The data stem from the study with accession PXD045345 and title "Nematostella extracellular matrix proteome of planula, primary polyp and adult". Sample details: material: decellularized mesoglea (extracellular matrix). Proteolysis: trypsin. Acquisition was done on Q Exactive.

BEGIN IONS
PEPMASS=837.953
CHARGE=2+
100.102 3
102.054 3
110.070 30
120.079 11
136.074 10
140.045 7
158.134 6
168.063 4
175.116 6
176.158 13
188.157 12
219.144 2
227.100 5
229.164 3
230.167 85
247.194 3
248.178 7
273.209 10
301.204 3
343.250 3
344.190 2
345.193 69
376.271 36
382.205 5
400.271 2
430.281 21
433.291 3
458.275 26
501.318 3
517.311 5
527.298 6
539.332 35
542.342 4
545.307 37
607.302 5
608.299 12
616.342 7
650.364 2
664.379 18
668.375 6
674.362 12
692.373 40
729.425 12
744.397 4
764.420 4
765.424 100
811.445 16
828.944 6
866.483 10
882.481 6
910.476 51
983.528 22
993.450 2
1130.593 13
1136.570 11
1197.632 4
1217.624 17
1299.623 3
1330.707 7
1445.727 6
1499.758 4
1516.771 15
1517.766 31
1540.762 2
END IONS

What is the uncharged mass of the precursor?
It comes to 1673.891 Da, via (m/z − 1.00728) × 2.

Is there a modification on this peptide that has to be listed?
Yes, it has a TMT 6/10/11-plex tag on the N-terminus and a TMT 6/10/11-plex tag on K10.

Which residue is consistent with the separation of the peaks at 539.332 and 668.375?
Gap 129.043: glutamate (E), residue mass 129.043.

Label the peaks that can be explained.
376.271: y1 +K(tmt), 539.332: y2 +Y, 668.375: y3 +E, 765.424: y4 +P, 983.528: y6 +FA, 1130.593: y7 +F, 1217.624: y8 +S, 1330.707: y9 +I, 345.193: b1 +(tmt)-D, 458.275: b2 +I, 545.307: b3 +S, 692.373: b4 +F, 910.476: b6 +FA, 1136.570: b8 +PE, 1299.623: b9 +Y, 650.364: y3-H2O, 527.298: b3-H2O, 674.362: b4-H2O, 430.281: a2, 517.311: a3, 664.379: a4, 882.481: a6, 828.944: parent-H2O++, 227.100: internal-PE, 102.054: imm E, 120.079: imm F, 136.074: imm Y, 230.167: whole tag

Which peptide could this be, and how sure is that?
(tmt)-DISFFAPEYK(tmt) (prob. 99%)

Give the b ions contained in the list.
b1, b2, b3, b4, b6, b8 and b9.

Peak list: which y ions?
y1, y2, y3, y4, y6, y7, y8 and y9.

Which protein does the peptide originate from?
Bardet-Biedl syndrome 7 protein homolog (NEMVEDRAFT_v1g103100, A7S3C1), residues 479 to 488.

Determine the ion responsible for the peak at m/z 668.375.
The ion y3 gives the peak at m/z 668.375; it corresponds to the last 3 residues (EYK), charge 1+.